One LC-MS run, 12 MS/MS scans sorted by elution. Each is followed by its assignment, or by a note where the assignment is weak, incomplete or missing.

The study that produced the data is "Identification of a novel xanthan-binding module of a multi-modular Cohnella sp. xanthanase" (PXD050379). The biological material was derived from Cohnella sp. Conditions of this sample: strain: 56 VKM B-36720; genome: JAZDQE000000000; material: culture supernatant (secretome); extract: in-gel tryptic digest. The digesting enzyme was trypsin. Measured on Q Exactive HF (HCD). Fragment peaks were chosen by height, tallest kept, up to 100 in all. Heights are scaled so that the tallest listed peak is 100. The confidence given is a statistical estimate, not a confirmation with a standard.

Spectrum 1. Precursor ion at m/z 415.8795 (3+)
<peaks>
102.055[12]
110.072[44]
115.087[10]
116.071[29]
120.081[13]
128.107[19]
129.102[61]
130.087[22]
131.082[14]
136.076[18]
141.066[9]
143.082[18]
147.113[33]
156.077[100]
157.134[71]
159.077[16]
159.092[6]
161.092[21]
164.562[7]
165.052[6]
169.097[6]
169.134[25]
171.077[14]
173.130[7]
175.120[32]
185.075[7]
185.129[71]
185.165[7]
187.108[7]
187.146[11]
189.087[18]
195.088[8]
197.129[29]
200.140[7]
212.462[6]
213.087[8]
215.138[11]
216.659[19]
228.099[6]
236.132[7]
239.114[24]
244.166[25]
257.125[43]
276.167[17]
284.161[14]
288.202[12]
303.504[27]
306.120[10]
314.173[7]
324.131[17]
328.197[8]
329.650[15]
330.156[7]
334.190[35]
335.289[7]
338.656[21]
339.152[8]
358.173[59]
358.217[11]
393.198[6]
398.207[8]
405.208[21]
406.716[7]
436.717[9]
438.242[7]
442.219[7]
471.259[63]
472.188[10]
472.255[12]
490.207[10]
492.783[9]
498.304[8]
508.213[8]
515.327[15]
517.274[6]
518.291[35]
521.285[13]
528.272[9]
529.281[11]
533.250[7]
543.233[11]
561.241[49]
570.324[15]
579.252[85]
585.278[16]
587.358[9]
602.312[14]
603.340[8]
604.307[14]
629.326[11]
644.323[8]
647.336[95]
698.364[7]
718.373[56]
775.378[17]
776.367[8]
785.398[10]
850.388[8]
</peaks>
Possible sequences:
  STLASSIM(ox)GHPK isolated at M+1 (prob. 90%)
Fragment matches:
- 110.072: Imm-H
- 129.102: y1-H2O
- 130.087: y1-NH3
- 147.113: y1
- 161.092: a2
- 171.077: b2-H2O
- 189.087: b2
- 244.166: y2
- 284.161: b3-H2O
- 393.198: y7²⁺
- 436.717: y8²⁺
- 438.242: y4
- 521.285: y5-CH4SO
- 585.278: y5
- 698.364: y6
- 785.398: y7

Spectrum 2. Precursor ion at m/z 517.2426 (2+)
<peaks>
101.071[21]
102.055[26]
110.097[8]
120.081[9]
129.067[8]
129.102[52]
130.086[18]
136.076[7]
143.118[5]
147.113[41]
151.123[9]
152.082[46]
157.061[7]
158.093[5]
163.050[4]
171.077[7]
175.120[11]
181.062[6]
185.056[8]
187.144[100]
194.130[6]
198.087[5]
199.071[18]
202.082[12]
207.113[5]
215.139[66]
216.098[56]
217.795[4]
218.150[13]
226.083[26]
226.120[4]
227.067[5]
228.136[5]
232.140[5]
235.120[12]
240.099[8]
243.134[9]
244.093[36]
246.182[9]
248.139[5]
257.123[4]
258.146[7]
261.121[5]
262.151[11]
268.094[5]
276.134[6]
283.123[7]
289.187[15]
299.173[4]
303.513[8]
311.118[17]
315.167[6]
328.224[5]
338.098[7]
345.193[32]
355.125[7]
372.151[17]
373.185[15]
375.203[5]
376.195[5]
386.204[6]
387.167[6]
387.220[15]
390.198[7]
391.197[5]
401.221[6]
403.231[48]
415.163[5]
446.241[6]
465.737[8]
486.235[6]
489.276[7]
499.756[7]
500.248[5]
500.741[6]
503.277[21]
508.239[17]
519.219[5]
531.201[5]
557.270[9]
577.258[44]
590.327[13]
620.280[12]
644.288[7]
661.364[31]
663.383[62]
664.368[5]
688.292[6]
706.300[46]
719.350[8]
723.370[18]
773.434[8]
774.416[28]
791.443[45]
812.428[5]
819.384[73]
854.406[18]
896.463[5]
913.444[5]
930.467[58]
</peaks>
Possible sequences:
  (ac)-HMYGLNEK (prob. 35%)
  another sequence or form (prob. 65%)
Fragment matches:
- 102.055: Imm-E
- 129.102: y1-H2O
- 130.086: y1-NH3
- 136.076: Imm-Y
- 147.113: y1
- 152.082: a1
- 258.146: y2-H2O
- 283.123: a2
- 311.118: b2
- 390.198: y3
- 503.277: y4
- 508.239: parent-H2O²⁺
- 531.201: b4
- 644.288: b5
- 723.370: y6
- 854.406: y7

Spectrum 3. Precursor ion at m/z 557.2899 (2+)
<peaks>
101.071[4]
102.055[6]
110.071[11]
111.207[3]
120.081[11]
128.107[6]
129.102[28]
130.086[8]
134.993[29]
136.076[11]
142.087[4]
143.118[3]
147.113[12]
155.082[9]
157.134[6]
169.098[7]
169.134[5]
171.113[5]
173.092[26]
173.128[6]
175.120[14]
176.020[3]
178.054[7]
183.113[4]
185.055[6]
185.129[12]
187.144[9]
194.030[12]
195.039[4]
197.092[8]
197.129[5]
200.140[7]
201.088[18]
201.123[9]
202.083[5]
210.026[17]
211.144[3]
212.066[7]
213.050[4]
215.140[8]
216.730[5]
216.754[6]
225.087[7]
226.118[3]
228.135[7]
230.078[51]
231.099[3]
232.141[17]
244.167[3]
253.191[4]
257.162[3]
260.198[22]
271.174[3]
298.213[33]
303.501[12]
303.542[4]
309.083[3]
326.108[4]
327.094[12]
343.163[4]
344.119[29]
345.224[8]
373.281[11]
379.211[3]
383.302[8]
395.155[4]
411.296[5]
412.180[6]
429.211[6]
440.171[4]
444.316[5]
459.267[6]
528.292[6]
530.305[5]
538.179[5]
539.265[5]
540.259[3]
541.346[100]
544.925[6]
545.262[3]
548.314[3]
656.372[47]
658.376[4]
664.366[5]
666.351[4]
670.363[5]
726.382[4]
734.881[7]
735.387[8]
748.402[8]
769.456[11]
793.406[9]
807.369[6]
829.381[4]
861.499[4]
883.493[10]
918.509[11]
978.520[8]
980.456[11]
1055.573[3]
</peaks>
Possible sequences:
  DNNIDPVIGR isolated at M+1 (prob. 99%)
Fragment matches:
- 175.120: y1
- 202.083: a2
- 212.066: b2-H2O
- 213.050: b2-NH3
- 230.078: b2
- 232.141: y2
- 271.174: y5²⁺
- 326.108: b3-H2O
- 327.094: b3-NH3
- 343.163: int(NID)
- 344.119: b3
- 345.224: y3
- 440.171: b4-NH3
- 541.346: y5
- 656.372: y6
- 769.456: y7
- 883.493: y8

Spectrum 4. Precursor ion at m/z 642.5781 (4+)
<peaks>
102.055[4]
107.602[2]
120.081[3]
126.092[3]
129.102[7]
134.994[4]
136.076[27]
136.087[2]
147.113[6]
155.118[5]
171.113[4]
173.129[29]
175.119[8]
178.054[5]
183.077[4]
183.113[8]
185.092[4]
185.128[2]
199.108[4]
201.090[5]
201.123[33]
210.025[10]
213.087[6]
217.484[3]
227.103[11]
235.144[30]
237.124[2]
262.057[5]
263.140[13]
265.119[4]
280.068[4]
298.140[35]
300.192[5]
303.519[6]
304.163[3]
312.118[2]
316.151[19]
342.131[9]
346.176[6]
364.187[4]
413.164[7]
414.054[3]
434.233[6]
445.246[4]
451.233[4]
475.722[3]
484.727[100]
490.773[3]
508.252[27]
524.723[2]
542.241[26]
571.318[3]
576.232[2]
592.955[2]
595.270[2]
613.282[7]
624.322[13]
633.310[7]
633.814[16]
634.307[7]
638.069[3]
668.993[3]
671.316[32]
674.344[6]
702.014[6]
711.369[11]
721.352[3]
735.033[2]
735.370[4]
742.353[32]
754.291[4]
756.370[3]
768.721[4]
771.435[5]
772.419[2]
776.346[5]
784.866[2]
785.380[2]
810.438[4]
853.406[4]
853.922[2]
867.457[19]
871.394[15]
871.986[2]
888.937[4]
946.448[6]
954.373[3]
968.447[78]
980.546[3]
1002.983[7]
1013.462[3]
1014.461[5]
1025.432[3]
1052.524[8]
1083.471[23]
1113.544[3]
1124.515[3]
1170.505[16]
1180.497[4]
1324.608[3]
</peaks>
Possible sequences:
  VYTVVLDAGHGGSDSGAIGVSGKYEK isolated at M+1 (prob. 99%)
Fragment matches:
- 102.055: Imm-E
- 129.102: y1-H2O
- 136.076: Imm-Y
- 147.113: y1
- 235.144: a2
- 263.140: b2
- 300.192: int(TVV)
- 304.163: y5-NH3²⁺
- 346.176: b3-H2O
- 364.187: b3
- 434.233: y8²⁺
- 445.246: b4-H2O
- 490.773: y9²⁺
- 592.955: y19³⁺
- 638.069: parent-NH3⁴⁺
- 668.993: y21³⁺
- 702.014: y22³⁺
- 711.369: y6
- 735.033: y23³⁺
- 735.370: y23³⁺ iso1
- 756.370: y16²⁺
- 768.721: y24³⁺
- 772.419: b7-H2O
- 784.866: b17-H2O²⁺
- 810.438: y7
- 853.406: y18²⁺
- 867.457: y8
- 888.937: y19²⁺
- 946.448: y20²⁺
- 980.546: y9
- 1002.983: y21²⁺
- 1052.524: y22²⁺

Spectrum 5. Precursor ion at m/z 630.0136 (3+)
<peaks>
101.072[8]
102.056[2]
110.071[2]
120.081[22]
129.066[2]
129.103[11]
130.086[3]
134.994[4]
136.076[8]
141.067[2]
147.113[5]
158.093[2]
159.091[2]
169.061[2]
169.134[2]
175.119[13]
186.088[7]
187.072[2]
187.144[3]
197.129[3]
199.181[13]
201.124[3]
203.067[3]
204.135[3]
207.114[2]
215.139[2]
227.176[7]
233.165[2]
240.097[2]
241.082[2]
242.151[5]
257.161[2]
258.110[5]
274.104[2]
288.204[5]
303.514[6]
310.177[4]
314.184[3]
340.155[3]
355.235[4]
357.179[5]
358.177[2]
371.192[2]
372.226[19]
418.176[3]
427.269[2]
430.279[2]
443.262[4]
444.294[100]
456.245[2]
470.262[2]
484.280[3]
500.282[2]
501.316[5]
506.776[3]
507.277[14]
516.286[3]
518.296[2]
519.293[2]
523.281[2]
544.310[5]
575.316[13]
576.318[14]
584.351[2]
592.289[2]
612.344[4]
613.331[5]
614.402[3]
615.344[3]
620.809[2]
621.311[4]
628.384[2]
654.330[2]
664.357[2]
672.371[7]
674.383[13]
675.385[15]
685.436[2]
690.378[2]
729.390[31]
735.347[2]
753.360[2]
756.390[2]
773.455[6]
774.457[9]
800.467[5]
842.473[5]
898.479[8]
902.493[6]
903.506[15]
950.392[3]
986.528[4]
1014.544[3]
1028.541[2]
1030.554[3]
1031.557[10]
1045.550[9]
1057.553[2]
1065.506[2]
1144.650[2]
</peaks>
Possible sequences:
  ANMTKPVVGFIGGATAPAGK isolated at M+1 (prob. 99%)
Fragment matches:
- 120.081: Imm-F
- 129.103: y1-H2O
- 130.086: y1-NH3
- 147.113: y1
- 158.093: a2
- 169.061: b2-NH3
- 186.088: b2
- 204.135: y2
- 257.161: y3-H2O
- 372.226: y4
- 418.176: b4
- 443.262: y5
- 523.281: b10²⁺
- 544.310: y6
- 615.344: y7
- 672.371: y8
- 729.390: y9
- 842.473: y10
- 898.479: b9
- 1045.550: b10

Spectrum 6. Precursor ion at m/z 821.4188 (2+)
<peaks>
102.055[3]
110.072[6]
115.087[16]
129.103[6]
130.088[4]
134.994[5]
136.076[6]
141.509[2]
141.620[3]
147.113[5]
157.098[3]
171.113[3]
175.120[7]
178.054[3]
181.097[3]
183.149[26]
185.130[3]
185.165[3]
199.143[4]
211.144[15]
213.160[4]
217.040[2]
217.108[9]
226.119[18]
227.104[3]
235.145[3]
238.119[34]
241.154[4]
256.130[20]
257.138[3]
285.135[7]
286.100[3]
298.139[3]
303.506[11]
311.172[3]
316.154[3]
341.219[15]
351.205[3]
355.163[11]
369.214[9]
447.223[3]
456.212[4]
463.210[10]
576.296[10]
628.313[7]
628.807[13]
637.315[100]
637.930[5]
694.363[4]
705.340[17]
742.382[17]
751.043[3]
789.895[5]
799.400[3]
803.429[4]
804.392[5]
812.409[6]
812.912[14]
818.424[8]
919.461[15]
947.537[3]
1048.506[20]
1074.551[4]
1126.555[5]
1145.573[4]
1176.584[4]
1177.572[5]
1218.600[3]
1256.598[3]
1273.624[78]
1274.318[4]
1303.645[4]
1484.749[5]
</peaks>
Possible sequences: no reliable match

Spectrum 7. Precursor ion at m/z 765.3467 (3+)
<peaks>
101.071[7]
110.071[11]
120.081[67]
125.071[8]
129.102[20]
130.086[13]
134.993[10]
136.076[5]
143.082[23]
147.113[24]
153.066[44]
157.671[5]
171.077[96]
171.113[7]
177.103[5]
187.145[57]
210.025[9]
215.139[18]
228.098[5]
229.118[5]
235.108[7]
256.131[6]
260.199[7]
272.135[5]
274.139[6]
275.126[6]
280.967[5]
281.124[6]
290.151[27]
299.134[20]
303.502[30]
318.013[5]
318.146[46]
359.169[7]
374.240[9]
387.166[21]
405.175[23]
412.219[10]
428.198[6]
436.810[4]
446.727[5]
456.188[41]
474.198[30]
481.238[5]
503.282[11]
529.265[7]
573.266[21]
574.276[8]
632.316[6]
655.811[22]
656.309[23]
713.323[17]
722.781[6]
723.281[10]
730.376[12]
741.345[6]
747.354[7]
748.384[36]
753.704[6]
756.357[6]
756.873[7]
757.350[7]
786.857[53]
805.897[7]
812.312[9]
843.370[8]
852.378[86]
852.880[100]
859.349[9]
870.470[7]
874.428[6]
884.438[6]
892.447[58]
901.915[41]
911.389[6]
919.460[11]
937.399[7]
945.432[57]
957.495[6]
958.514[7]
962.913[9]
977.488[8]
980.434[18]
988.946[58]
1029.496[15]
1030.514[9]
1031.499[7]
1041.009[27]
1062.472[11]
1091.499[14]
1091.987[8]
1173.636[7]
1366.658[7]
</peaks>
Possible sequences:
  (ac)-AGFSSVMFDGSHHPYEENIK (prob. 85%)
  another sequence or form (prob. 15%)
Fragment matches:
- 110.071: Imm-H
- 120.081: Imm-F
- 129.102: y1-H2O
- 130.086: y1-NH3
- 136.076: Imm-Y
- 143.082: a2
- 147.113: y1
- 153.066: b2-H2O
- 171.077: b2
- 235.108: int(FS)
- 256.131: int(SSV-H2O)
- 260.199: y2
- 274.139: int(SSV)
- 275.126: int(HH)
- 290.151: a3
- 318.146: b3
- 374.240: y3
- 387.166: b4-H2O
- 405.175: b4
- 446.727: y7²⁺
- 474.198: b5-H2O
- 503.282: y4
- 573.266: b6-H2O
- 632.316: y5
- 655.811: y11²⁺
- 656.309: y11²⁺ iso1
- 713.323: y12²⁺
- 786.857: y13²⁺
- 843.370: y14-H2O²⁺
- 852.378: y14²⁺
- 852.880: y14²⁺ iso1
- 874.428: y7-H2O
- 892.447: y7
- 901.915: y15²⁺
- 945.432: y16²⁺
- 980.434: y17-NH3²⁺
- 988.946: y17²⁺
- 1029.496: y8
- 1062.472: y18²⁺

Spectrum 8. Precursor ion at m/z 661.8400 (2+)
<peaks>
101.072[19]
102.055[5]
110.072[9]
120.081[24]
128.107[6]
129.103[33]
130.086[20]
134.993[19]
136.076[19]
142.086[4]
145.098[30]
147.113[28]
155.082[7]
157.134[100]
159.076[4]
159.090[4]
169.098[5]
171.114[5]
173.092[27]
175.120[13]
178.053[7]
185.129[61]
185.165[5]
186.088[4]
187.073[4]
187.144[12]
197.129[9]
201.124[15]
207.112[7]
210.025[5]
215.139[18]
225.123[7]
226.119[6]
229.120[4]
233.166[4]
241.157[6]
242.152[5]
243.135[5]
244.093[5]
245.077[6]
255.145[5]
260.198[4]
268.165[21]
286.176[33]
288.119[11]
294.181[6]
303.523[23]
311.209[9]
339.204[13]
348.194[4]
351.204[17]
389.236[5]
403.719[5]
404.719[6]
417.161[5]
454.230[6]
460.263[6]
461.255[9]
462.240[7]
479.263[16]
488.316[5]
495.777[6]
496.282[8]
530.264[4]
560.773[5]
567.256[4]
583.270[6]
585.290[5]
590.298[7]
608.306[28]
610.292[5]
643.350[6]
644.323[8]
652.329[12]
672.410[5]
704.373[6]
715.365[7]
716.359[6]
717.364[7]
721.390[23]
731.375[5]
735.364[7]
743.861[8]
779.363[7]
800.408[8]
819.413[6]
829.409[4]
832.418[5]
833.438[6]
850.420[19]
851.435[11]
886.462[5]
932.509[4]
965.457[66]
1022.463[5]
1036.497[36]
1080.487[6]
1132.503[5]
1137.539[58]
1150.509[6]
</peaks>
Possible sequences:
  ALTADEIEQGFK isolated at M+1 (prob. 99%)
Fragment matches:
- 101.072: Imm-Q
- 102.055: Imm-E
- 120.081: Imm-F
- 129.103: y1-H2O
- 130.086: y1-NH3
- 145.098: int(TA-CO)
- 147.113: y1
- 155.082: int(TA-H2O)
- 157.134: a2
- 159.076: int(AD-CO)
- 173.092: int(TA)
- 185.129: b2
- 186.088: int(QG)
- 187.073: int(AD)
- 187.144: int(LT-CO)
- 197.129: int(LT-H2O)
- 215.139: int(LT)
- 225.123: int(EI-H2O)
- 243.135: int(EI)
- 245.077: int(DE)
- 268.165: b3-H2O
- 286.176: b3
- 288.119: int(TAD)
- 294.181: y2
- 339.204: b4-H2O
- 351.204: y3
- 417.161: int(TADE)
- 454.230: b5-H2O
- 461.255: y4-H2O
- 462.240: y4-NH3
- 479.263: y4
- 583.270: b6-H2O
- 590.298: y5-H2O
- 608.306: y5
- 652.329: parent-H2O²⁺
- 721.390: y6
- 832.418: y7-H2O
- 965.457: y8
- 1036.497: y9
- 1137.539: y10

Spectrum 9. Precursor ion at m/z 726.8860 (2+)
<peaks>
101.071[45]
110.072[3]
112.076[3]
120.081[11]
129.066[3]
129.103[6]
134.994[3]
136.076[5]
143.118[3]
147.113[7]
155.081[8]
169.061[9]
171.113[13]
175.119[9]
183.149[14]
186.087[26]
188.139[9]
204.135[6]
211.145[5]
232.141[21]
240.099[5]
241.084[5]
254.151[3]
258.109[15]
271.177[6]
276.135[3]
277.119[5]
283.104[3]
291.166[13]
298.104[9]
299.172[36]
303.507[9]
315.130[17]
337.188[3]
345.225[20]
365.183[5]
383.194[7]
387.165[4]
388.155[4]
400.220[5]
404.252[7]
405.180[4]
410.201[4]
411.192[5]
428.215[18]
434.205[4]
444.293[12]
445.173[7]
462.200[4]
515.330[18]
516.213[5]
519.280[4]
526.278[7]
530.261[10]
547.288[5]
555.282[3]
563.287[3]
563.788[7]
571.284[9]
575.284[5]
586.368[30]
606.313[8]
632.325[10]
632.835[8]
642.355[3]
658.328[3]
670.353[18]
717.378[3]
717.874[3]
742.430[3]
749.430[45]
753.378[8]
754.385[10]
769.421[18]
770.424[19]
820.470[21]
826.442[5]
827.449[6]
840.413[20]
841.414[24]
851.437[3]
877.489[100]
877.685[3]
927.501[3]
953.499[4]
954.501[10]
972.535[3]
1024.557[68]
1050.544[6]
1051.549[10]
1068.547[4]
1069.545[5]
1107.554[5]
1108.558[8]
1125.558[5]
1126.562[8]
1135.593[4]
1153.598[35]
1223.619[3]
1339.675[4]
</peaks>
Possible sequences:
  LGQEFGAYAAVLGR isolated at M+1 (prob. 99%)
Fragment matches:
- 101.071: Imm-Q
- 120.081: Imm-F
- 129.066: int(GA)
- 136.076: Imm-Y
- 143.118: a2
- 171.113: b2
- 175.119: y1
- 186.087: int(GQ)
- 232.141: y2
- 240.099: int(QE-H2O)
- 258.109: int(QE)
- 271.177: a3
- 276.135: int(FGA)
- 277.119: int(EF)
- 299.172: b3
- 315.130: int(GQE)
- 345.225: y3
- 387.165: int(QEF-H2O)
- 400.220: a4
- 405.180: int(QEF)
- 410.201: b4-H2O
- 411.192: b4-NH3
- 428.215: b4
- 444.293: y4
- 462.200: int(GQEF)
- 515.330: y5
- 547.288: a5
- 575.284: b5
- 586.368: y6
- 632.325: y12-H2O²⁺
- 717.378: parent-H2O²⁺
- 717.874: parent-NH3²⁺
- 749.430: y7
- 820.470: y8
- 877.489: y9
- 1024.557: y10
- 1107.554: b11
- 1108.558: b11 iso1
- 1135.593: y11-H2O
- 1153.598: y11

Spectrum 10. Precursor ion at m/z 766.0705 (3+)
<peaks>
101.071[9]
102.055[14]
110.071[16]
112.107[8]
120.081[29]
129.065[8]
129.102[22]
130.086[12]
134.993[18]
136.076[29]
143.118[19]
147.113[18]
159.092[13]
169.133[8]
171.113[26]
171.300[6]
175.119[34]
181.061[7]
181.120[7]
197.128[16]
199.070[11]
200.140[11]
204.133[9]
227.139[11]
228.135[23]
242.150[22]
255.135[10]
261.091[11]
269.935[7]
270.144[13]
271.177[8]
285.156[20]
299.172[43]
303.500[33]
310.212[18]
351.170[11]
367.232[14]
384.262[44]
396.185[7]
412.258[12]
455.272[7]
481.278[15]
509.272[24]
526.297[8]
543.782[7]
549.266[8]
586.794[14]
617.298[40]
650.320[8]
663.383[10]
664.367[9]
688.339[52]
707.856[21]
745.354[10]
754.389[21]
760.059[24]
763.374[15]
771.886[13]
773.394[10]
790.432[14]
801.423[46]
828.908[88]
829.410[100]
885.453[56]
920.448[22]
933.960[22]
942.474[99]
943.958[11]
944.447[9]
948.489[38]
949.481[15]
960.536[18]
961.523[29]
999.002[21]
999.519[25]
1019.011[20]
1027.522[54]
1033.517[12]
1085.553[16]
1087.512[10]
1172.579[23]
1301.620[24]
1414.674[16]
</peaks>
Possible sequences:
  AGLGLNINQLESHFLAGGNVDR isolated at M+1 (prob. 99%)
Fragment matches:
- 101.071: a2
- 102.055: Imm-E
- 110.071: Imm-H
- 120.081: Imm-F
- 129.065: b2
- 143.118: int(GL-CO)
- 171.113: int(GL)
- 175.119: y1
- 200.140: int(LN-CO)
- 228.135: int(LN)
- 242.150: b3
- 271.177: a4
- 285.156: int(GLN)
- 299.172: b4
- 384.262: a5
- 412.258: b5
- 509.272: b6-NH3
- 526.297: b6
- 586.794: y11²⁺
- 617.298: y6
- 688.339: y7
- 707.856: y13²⁺
- 760.059: parent-NH3³⁺
- 763.374: y14-NH3²⁺
- 771.886: y14²⁺
- 801.423: y8
- 828.908: y15²⁺
- 829.410: y15²⁺ iso1
- 885.453: y16²⁺
- 933.960: y17-NH3²⁺
- 942.474: y17²⁺
- 948.489: y9
- 999.002: y18²⁺
- 1019.011: y19-NH3²⁺
- 1027.522: y19²⁺
- 1085.553: y10
- 1172.579: y11
- 1301.620: y12

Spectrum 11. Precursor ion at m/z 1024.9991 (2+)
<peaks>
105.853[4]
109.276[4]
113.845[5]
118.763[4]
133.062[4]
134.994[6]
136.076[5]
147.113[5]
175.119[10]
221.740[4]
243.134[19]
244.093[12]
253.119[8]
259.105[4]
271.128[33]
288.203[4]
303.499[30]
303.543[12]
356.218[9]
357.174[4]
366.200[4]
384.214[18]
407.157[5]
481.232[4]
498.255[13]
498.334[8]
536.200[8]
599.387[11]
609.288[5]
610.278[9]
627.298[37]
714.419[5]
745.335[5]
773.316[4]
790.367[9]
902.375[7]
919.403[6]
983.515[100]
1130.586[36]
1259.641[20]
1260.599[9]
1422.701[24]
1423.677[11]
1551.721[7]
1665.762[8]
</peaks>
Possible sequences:
  (ac)-DLLNEYEFPGDDTPIIR (prob. 65%)
  another sequence or form (prob. 35%)
Fragment matches:
- 136.076: Imm-Y
- 175.119: y1
- 243.134: a2
- 244.093: int(NE)
- 253.119: b2-H2O
- 271.128: b2
- 288.203: y2
- 356.218: a3
- 357.174: int(LNE)
- 366.200: b3-H2O
- 384.214: b3
- 407.157: int(NEY)
- 481.232: b4-NH3
- 498.255: b4
- 498.334: y4
- 536.200: int(NEYE)
- 599.387: y5
- 609.288: b5-H2O
- 610.278: b5-NH3
- 627.298: b5
- 714.419: y6
- 790.367: b6
- 902.375: b7-NH3
- 919.403: b7
- 983.515: y9
- 1130.586: y10
- 1259.641: y11
- 1422.701: y12
- 1551.721: y13
- 1665.762: y14

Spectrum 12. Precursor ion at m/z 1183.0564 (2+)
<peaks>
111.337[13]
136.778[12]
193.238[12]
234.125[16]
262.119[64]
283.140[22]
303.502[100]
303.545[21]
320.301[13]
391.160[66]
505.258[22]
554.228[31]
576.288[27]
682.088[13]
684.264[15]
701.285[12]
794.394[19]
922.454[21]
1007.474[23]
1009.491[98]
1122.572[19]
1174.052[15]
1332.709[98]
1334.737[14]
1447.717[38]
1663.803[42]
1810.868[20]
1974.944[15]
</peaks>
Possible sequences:
  NFEYFSEDPLISGAFAAAC(cam)VR isolated at M+1 (prob. 99%)
Fragment matches:
- 234.125: a2
- 262.119: b2
- 391.160: b3
- 505.258: y4
- 554.228: b4
- 576.288: y5
- 684.264: b5-NH3
- 701.285: b5
- 794.394: y7
- 922.454: y9
- 1009.491: y10
- 1122.572: y11
- 1174.052: parent-NH3²⁺
- 1332.709: y13
- 1447.717: y14
- 1663.803: y16
- 1810.868: y17